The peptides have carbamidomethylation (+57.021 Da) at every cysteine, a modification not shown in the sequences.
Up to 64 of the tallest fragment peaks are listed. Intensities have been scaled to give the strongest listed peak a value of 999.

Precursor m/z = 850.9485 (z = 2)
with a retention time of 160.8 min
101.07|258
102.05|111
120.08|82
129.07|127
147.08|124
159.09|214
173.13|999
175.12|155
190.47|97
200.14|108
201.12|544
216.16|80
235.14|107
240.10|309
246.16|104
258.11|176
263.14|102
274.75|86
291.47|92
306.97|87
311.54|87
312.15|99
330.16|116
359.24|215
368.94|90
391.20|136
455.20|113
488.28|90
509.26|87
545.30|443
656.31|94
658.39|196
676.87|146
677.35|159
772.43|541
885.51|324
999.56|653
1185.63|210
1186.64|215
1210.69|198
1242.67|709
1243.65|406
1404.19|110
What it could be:
  SIEQGWNLNLGELAR picked at isotope +1 (confidence 90%)
Elemental formula: C74H118N22O24
Calculated monoisotopic mass: 1698.8689 Da
Bond coverage: 13 of 14
Interpreted peaks:
101.07|258 "imm(Q)"
102.05|111 "imm(E)"
120.08|82 "unassigned"
129.07|127 "unassigned"
147.08|124 "unassigned"
159.09|214 "imm(W)"
173.13|999 "a2"
175.12|155 "y1"
190.47|97 "unassigned"
200.14|108 "unassigned"
201.12|544 "b2"
216.16|80 "unassigned"
235.14|107 "unassigned"
240.10|309 "internal EQ-18"
246.16|104 "y2"
258.11|176 "internal EQ"
263.14|102 "unassigned"
274.75|86 "unassigned"
291.47|92 "unassigned"
306.97|87 "unassigned"
311.54|87 "unassigned"
312.15|99 "b3-18"
330.16|116 "b3"
359.24|215 "y3"
368.94|90 "unassigned"
391.20|136 "unassigned"
455.20|113 "unassigned"
488.28|90 "y4"
509.26|87 "unassigned"
545.30|443 "y5"
656.31|94 "unassigned"
658.39|196 "y6"
676.87|146 "y12-18^2+"
677.35|159 "y12-17^2+"
772.43|541 "y7"
885.51|324 "y8"
999.56|653 "y9"
1185.63|210 "y10"
1186.64|215 "y10 isotope"
1210.69|198 "unassigned"
1242.67|709 "y11"
1243.65|406 "unassigned"
1404.19|110 "unassigned"

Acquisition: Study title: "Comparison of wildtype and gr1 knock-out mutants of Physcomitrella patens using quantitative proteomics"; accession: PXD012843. Sample source (organism): Physcomitrium patens. Recorded for this sample: material: protonema; treatment: high light; time: 1 h; mixed genotypes: wild type background (plastid roGFP2 sensor line) and gr1 knockout. Protein cleavage by trypsin. These are HCD spectra acquired on Q Exactive.